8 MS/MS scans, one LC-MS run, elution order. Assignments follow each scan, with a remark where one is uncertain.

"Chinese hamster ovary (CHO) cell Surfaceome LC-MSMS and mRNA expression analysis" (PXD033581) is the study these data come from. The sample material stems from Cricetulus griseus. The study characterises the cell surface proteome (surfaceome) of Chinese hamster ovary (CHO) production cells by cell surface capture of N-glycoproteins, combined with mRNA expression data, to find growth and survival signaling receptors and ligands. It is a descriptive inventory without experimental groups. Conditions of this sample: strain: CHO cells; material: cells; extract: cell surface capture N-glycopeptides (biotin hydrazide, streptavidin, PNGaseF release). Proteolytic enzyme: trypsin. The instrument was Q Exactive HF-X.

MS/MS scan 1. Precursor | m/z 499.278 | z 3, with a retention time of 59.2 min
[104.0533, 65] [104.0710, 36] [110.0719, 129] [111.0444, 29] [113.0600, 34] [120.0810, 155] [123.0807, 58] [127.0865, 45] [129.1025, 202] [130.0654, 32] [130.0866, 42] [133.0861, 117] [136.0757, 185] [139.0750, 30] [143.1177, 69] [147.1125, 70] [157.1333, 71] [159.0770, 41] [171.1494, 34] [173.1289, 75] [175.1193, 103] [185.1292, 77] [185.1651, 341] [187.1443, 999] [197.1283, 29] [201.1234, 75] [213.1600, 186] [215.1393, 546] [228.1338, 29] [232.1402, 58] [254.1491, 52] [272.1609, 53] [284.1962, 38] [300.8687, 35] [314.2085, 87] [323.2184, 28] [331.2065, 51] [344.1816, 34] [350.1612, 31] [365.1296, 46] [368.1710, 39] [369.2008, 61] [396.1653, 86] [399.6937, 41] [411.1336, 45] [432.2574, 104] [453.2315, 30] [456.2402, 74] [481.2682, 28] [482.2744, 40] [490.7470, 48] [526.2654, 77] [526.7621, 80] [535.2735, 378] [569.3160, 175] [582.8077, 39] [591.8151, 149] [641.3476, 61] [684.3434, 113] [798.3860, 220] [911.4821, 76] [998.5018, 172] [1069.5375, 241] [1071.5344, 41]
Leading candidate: TLVIASLNN[+0.9840]HTVGR (confidence 95%)
Monoisotopic mass: 1494.8154 Da
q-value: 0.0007
Marked peaks: immonium H (110.0719); internal-IA-CO (157.1333); internal-AS (159.0770); internal-SL-CO (173.1289); y1 (175.1193); internal-IA (185.1292); internal-LV-CO (185.1651); a2 (187.1443); b2-H2O (197.1283); internal-SL (201.1234); internal-LV (213.1600); b2 (215.1393); internal-LN (228.1338); y2 (232.1402); internal-IAS-H2O (254.1491); internal-IAS (272.1609); internal-VIA (284.1962); b3 (314.2085); y3 (331.2065); y7++ (399.6937); y4 (432.2574); y8++ (456.2402); y9-H2O++ (490.7470); y10-H2O++ (526.2654); y10-NH3++ (526.7621); y10++ (535.2735); y5 (569.3160); y11-H2O++ (582.8077); y11++ (591.8151); y12++ (641.3476); y6 (684.3434); y7 (798.3860); y9 (998.5018); y10 (1069.5375)

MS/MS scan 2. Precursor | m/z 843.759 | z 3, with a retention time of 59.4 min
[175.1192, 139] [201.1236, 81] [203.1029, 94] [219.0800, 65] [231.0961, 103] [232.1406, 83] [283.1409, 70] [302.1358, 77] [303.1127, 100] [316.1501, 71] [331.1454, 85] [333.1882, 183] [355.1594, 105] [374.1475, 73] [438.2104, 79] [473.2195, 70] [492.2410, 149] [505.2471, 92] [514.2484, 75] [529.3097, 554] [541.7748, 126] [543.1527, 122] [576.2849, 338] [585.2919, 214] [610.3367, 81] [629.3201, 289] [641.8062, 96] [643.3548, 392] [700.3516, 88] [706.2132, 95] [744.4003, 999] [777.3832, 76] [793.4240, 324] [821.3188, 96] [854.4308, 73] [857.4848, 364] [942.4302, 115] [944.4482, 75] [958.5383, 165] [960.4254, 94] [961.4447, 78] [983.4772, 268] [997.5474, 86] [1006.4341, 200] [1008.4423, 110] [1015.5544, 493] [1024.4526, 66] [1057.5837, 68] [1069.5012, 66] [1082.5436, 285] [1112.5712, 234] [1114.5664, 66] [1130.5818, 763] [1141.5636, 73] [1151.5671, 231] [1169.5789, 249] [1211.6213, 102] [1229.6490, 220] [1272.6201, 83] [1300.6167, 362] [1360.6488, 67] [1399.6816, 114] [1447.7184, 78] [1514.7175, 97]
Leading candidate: AAC[+58.0055]AVRPQEVSMVNGTLTNPVTGR (confidence 90%)
Marked peaks: y1 (175.1192); y2 (232.1406); internal-EVS (316.1501); y3 (333.1882); internal-PQE (355.1594); y5 (529.3097); y6 (643.3548); y7 (744.4003); y8 (857.4848); y9 (958.5383); y10-H2O (997.5474); y10 (1015.5544); y11-NH3 (1112.5712); b14 (1514.7175)

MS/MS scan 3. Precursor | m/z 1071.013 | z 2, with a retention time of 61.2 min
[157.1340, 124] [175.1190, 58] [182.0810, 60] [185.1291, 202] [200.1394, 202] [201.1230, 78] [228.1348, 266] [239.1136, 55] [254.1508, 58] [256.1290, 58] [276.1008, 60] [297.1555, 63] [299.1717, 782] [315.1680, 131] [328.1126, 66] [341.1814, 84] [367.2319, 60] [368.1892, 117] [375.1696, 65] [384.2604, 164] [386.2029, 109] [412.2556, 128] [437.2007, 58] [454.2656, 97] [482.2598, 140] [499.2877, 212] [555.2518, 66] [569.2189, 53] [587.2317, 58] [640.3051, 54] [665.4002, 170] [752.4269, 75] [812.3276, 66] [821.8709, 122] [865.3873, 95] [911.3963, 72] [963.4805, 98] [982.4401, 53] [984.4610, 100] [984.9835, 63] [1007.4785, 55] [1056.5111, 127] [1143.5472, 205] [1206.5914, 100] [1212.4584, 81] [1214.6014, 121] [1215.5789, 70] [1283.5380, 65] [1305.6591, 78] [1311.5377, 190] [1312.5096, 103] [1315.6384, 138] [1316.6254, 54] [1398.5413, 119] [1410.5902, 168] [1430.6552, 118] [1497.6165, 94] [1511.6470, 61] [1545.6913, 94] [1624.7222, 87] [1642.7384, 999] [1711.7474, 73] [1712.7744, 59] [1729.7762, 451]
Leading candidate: ALNISPNDTASGSC[+58.0055]SPHVVTL (confidence 90%)
Marked peaks: a2 (157.1340); b2 (185.1291); internal-LN-CO (200.1394); internal-IS (201.1230); internal-LN (228.1348); internal-NIS-H2O (297.1555); b3 (299.1717); internal-NIS (315.1680); a4 (384.2604); b4 (412.2556); b5-NH3 (482.2598); b5 (499.2877); y6 (665.4002); y7 (752.4269); y16++ (821.8709); y17++ (865.3873); y12 (1215.5789); y13 (1316.6254); y15 (1545.6913); y16-H2O (1624.7222); y16 (1642.7384); y17-H2O (1711.7474); y17 (1729.7762)

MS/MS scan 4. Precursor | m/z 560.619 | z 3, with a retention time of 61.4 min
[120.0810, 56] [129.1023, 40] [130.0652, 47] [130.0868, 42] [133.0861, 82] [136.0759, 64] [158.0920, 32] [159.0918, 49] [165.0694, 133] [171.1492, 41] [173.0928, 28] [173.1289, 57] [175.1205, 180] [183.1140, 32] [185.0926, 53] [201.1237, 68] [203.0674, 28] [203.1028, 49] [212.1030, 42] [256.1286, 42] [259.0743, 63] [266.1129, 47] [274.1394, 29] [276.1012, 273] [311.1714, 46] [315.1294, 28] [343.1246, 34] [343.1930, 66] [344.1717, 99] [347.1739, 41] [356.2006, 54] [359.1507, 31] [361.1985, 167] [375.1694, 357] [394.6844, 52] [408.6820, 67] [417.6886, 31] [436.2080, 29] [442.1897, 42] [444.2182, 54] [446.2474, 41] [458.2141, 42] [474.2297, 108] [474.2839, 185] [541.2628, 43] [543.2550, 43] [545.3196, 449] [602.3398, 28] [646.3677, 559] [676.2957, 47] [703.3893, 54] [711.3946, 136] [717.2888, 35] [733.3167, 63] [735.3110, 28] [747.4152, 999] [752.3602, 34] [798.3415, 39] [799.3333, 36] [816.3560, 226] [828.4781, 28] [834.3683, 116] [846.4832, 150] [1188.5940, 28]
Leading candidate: M[+15.9949]QVVSN[+0.9840]GTVTTALWR (confidence 98%)
Monoisotopic mass: 1678.8349 Da
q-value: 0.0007
Marked peaks: y1-NH3 (158.0920); immonium W (159.0918); internal-TA (173.0928); internal-TV-CO (173.1289); y1 (175.1205); internal-TV-H2O (183.1140); internal-TT-H2O (185.0926); internal-TV (201.1237); internal-SN[+0.9840] (203.0674); internal-TT (203.1028); b2-CH4SO (212.1030); internal-TTA-H2O (256.1286); b2-NH3 (259.0743); internal-TTA (274.1394); b2 (276.1012); b3-CH4SO (311.1714); y2-NH3 (344.1717); a3 (347.1739); y2 (361.1985); b3 (375.1694); y3 (474.2839); b5-H2O (543.2550); y4 (545.3196); y5 (646.3677); b6 (676.2957); b7 (733.3167); y6 (747.4152); b8-H2O (816.3560); y7-H2O (828.4781); b8 (834.3683); y7 (846.4832); y11-H2O (1188.5940)

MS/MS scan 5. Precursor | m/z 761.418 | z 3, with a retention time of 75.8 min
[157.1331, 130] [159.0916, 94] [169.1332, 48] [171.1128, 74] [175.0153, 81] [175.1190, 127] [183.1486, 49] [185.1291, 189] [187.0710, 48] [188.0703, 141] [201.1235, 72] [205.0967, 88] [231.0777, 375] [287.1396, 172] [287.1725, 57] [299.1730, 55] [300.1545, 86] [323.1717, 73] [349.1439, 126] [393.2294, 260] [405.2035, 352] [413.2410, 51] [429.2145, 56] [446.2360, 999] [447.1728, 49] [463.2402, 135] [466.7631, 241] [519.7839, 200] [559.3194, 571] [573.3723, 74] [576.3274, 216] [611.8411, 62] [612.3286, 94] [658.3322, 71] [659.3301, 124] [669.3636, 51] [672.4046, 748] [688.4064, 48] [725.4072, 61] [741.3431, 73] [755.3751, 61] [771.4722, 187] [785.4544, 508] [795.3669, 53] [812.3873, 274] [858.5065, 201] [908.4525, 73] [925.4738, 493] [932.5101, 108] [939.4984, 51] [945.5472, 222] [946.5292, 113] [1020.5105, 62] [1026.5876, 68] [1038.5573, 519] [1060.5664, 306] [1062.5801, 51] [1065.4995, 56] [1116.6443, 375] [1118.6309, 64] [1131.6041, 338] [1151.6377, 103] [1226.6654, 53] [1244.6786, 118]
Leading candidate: VAQQGGAEALLIAN[+0.9840]SSVLLPSSR (confidence 98%)
Monoisotopic mass: 2281.2278 Da
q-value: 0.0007
Marked peaks: internal-AL-CO (157.1331); b2 (171.1128); y1 (175.1190); internal-AL (185.1291); internal-AN[+0.9840] (187.0710); b3 (299.1730); internal-IAN[+0.9840] (300.1545); internal-LIAN[+0.9840] (413.2410); y4-NH3 (429.2145); y4 (446.2360); y5 (559.3194); y6 (672.4046); b8 (741.3431); y7 (771.4722); b9-NH3 (795.3669); b9 (812.3873); y8 (858.5065); b10-NH3 (908.4525); b10 (925.4738); y9 (945.5472); b11 (1038.5573); y10 (1060.5664); y11 (1131.6041); b12 (1151.6377); y12-H2O (1226.6654); y12 (1244.6786)

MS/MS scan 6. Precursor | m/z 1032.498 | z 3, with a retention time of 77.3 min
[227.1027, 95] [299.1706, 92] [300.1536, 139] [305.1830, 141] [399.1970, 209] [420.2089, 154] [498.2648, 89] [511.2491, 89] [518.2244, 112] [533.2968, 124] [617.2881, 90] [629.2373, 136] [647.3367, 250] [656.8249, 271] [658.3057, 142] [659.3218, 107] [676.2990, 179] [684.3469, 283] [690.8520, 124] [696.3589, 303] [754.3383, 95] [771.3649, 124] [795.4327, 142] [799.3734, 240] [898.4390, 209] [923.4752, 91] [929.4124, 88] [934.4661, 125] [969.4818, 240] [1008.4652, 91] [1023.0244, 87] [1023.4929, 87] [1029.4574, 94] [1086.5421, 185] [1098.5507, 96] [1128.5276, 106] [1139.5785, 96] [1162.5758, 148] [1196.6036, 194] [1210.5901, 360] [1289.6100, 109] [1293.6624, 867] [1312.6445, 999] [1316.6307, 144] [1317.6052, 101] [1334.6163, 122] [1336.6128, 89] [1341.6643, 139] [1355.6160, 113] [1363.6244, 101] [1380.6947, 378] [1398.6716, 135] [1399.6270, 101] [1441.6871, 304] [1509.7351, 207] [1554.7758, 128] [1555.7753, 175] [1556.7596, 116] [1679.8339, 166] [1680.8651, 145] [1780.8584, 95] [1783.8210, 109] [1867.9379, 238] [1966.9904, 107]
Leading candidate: ANLN[+0.9840]GSNVEEVVSTGLESPGGLAVDWVHDK as its M+1 isotope (confidence 80%)
Marked peaks: b3 (299.1706); internal-GLE (300.1536); y3 (399.1970); y4 (498.2648); y12++ (647.3367); y5 (684.3469); y13++ (690.8520); b8-NH3 (754.3383); b8 (771.3649); y6 (799.3734); y7 (898.4390); y18++ (934.4661); y8 (969.4818); b10 (1029.4574); b11 (1128.5276); y10 (1139.5785); y22++ (1162.5758); y11 (1196.6036); y12 (1293.6624); y25++ (1312.6445); y13 (1380.6947); y27++ (1398.6716); y14 (1509.7351); y16 (1679.8339); y17 (1780.8584); b18-H2O (1783.8210); y18 (1867.9379); y19 (1966.9904)

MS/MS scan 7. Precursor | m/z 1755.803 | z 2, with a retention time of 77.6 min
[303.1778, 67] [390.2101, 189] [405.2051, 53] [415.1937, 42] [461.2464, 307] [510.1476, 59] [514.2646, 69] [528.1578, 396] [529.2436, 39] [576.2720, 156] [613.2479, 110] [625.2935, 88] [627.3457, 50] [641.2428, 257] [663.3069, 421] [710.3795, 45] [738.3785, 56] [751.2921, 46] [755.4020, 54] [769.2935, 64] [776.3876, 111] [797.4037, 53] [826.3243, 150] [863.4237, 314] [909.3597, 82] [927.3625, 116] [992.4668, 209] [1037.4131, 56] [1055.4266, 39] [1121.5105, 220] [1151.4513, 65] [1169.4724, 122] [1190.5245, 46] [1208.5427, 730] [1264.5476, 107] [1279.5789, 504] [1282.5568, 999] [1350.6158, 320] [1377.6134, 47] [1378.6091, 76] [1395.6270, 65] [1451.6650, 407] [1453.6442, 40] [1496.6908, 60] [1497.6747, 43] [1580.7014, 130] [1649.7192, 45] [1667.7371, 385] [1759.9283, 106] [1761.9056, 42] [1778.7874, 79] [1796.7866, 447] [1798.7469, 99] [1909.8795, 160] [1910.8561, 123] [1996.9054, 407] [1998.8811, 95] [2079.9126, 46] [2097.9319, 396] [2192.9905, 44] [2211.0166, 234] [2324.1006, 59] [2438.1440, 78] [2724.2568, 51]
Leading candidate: QADDDIQGTQNLLTSIESETAASEESLSN[+0.9840]ASQR as its M+1 isotope (confidence 35%); else Q[+0.9840]ADDDIQGTQNLLTSIESETAASEESLSN[+0.9840]ASQR (confidence 35%); else QADDDIQGTQN[+0.9840]LLTSIESETAASEESLSN[+0.9840]ASQR (confidence 15%)
Marked peaks (top candidate): y2 (303.1778); y3 (390.2101); internal-QGTQ (415.1937); y4 (461.2464); b5-NH3 (528.1578); y5 (576.2720); b6-NH3 (641.2428); y6 (663.3069); b7-NH3 (769.2935); y7 (776.3876); b8-NH3 (826.3243); y8 (863.4237); b9-NH3 (927.3625); y9 (992.4668); b10-NH3 (1055.4266); y10 (1121.5105); b11-NH3 (1169.4724); y11-H2O (1190.5245); y11 (1208.5427); y12 (1279.5789); b12-NH3 (1282.5568); y13 (1350.6158); b13-NH3 (1395.6270); y14 (1451.6650); b14-NH3 (1496.6908); y15 (1580.7014); y16-H2O (1649.7192); y16 (1667.7371); y17-H2O (1778.7874); y17 (1796.7866); y18 (1909.8795); y19 (1996.9054); y20-H2O (2079.9126); y20 (2097.9319); y21 (2211.0166); y22 (2324.1006); y23 (2438.1440); y26 (2724.2568)

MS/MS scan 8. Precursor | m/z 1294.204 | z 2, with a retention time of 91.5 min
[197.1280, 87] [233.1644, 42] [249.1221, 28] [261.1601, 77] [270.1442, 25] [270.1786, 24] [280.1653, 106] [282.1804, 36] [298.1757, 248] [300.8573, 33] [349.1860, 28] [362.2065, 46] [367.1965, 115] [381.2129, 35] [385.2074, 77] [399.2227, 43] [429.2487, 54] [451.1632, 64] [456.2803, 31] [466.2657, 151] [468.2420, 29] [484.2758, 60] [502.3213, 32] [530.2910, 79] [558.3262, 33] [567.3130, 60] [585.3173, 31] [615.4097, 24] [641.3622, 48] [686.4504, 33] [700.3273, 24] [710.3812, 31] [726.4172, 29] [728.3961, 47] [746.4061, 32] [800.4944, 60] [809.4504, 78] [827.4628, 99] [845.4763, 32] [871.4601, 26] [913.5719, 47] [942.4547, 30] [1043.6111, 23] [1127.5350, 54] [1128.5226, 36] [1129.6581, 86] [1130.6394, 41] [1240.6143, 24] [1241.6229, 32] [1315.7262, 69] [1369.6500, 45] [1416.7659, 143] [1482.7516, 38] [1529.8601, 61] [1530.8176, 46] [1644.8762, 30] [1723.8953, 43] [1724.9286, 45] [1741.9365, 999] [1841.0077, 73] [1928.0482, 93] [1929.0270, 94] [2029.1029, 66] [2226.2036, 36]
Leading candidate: LFTPVTSVPN[+0.9840]ITWSELNALELLK as its M+1 isotope (confidence 90%)
Monoisotopic mass: 2585.3993 Da
Marked peaks: internal-PV (197.1280); a2 (233.1644); internal-FT (249.1221); b2 (261.1601); internal-TPV-H2O (280.1653); internal-TPV (298.1757); b3 (362.2065); internal-PVTS (385.2074); internal-TPVT (399.2227); internal-PVTSV (484.2758); y4 (502.3213); b5 (558.3262); y5 (615.4097); b6-H2O (641.3622); y6 (686.4504); internal-PN[+0.9840]ITWS (700.3273); b7-H2O (728.3961); b7 (746.4061); y7 (800.4944); b8-H2O (827.4628); b8 (845.4763); y15++ (871.4601); y8 (913.5719); y10 (1129.6581); y11 (1315.7262); y12 (1416.7659); y13 (1529.8601); y14 (1644.8762); y15-H2O (1723.8953); y15-NH3 (1724.9286); y15 (1741.9365); y16 (1841.0077); y17 (1928.0482); y18 (2029.1029)